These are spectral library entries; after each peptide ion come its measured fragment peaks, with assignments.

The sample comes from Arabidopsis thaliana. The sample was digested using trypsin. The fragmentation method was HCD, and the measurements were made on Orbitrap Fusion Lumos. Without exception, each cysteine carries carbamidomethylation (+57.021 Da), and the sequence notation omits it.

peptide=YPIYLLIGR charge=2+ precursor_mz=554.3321
110.0713 8
120.0808 18
129.1023 7
136.0758 36 imm Y
143.1179 4 IG-CO internal
147.1128 4
159.0919 4
169.1339 3
171.1132 3 IG internal
173.1288 3
175.1189 7 y1
178.3455 7
183.1493 40 PI-CO internal
197.1286 5
199.1805 3 LL-CO internal
201.1233 4
211.1443 32 PI internal
217.0825 3
219.1497 3
227.1750 3 LL internal
229.1187 4
232.1406 7 y2
233.1287 25 a2
235.1440 2
249.1600 5 IY-CO internal
261.1237 28 b2
277.1548 6 IY internal
289.1887 3
310.2132 3
324.2285 3
326.1731 4
345.2243 10 y3
374.2079 17 b3
390.2396 4 IYL internal
414.2346 3
424.2193 6
425.2391 5
442.2297 10
454.7419 3
458.3095 24 y4
472.8010 33 y8++
487.2923 5 PIYL internal
509.2776 3
510.2729 4
524.3083 3
527.3145 3
533.2574 4
537.2876 8
571.3935 35 y5
575.3133 3
600.3771 3 PIYLL internal
648.2854 7
671.3756 3
689.3695 5
700.3672 2
734.4568 100 y6
749.3318 14
771.4193 5
799.4370 3
847.5406 54 y7
860.4319 5
861.4360 6
908.4744 5
944.5930 16 y8
Confidence: 0.99